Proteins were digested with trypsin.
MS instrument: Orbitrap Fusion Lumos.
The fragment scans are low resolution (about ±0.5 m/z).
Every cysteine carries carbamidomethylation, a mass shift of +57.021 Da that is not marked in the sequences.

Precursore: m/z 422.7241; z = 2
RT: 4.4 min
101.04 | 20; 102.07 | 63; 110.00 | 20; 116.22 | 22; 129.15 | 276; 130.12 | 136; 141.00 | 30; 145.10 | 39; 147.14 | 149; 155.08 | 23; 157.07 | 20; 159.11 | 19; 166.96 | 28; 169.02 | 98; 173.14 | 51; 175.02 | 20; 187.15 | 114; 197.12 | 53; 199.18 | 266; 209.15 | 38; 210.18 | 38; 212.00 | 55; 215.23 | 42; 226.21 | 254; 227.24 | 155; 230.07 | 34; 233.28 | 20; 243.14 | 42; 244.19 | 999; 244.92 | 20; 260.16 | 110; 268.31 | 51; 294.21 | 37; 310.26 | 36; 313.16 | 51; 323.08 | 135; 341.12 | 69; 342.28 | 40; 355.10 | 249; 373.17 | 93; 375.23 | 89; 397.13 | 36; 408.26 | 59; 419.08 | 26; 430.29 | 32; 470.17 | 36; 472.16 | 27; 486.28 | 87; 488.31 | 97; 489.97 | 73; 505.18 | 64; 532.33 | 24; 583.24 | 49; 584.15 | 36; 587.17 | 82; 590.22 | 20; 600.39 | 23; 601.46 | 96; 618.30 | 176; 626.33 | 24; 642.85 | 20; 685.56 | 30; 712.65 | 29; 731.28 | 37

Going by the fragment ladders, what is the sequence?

At charge 2+, a precursor m/z of 422.7241 gives a neutral mass of 843.434 Da.

Reading from the C-terminal end, the y series starts at water plus a proton (19.018):
y1 147.14: +128.12 = K/Q
y2 244.19: +97.05 = P
y3 373.17: +128.98 = E
y4 486.28: +113.11 = L/I
y5 587.17: +100.89 = T
Interval from the last y ion to the full peptide (MH+): 257.27 = a gap that may be A + W, or C(+57.02) + P, or E + K/Q, or R + T (this step gives no order)

From the N-terminus, the b series, with one proton (1.007) as its origin:
b 187.15: +186.14 = a gap that may be W, or A + D, or E + G, or S + V (this step gives no order)
b 472.16: +285.01 = a gap that may be E + R, or V + W (this step gives no order)
b 601.46: +129.30 = E
Spacing between the final b ion and MH+ minus water: 224.97 = a gap that may be K/Q + P (this step gives no order)

Joining the ladders at b 187.15 and y 587.17: 71.13 = A

The steps fix [186.14 Da]ATLEP(K/Q), where a mass stands for residues that they leave open. Leu and Ile weigh the same, so both are written L.

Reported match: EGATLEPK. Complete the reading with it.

186.14 = EG (calculated 186.064)
Calculated mass 843.434 Da; observed 843.434 Da.

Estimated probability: 99%
Fragment assignments:
ion	m/z
y1	147.14
y2	244.19
y3	373.17
y4	486.28
y5	587.17
b2	187.15
b5	472.16
b6	601.46
y1-H2O	129.15
y2-H2O	226.21
y3-H2O	355.10
b2-H2O	169.02
b4-H2O	341.12
b6-H2O	583.24
a1	102.07
a2	159.11
a3	230.07